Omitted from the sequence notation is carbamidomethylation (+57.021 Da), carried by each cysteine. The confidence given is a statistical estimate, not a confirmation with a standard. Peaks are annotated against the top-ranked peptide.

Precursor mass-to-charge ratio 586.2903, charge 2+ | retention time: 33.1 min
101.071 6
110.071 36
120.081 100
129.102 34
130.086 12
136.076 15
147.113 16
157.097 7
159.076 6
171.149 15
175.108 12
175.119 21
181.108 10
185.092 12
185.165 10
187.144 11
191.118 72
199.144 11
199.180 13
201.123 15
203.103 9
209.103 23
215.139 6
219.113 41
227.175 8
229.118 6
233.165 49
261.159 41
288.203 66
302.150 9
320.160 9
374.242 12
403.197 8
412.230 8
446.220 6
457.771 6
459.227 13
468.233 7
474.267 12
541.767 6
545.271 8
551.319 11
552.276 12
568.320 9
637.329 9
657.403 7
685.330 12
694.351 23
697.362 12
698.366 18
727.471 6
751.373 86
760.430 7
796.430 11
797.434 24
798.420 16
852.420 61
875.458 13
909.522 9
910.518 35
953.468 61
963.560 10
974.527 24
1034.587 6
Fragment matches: {"imm. F": 120.081, "y_7": 751.373, "a_2": 191.118, "y_2": 288.203, "y_8": 852.420, "y_9": 953.468, "b_2": 219.113, "y_6": 694.351, "y_1": 175.119, "internal DL-CO": 201.123, "imm. Y": 136.076, "internal TT-CO": 175.108, "internal TT-H2O": 185.092, "y_4": 474.267, "internal TT": 203.103, "b_3-H2O": 302.150, "b_3": 320.160, "y_5": 637.329, "b_4-H2O": 403.197, "y_9-H2O++": 468.233, "y_10-H2O++": 541.767, "internal DL": 229.118, "internal TG": 159.076}
Putative peptide: AFTTGGYADLR (confidence 0.99)
Calculated monoisotopic mass: 1170.5669 Da
Precursor mass error: -0.8 ppm
Matched intensity: 52%
Bonds covered: 8 of 10
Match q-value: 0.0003
Neutral mass: 1170.566 Da

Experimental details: Enzymatic digestion was performed using trypsin. Recorded with HCD fragmentation (instrument: Orbitrap Exploris 480).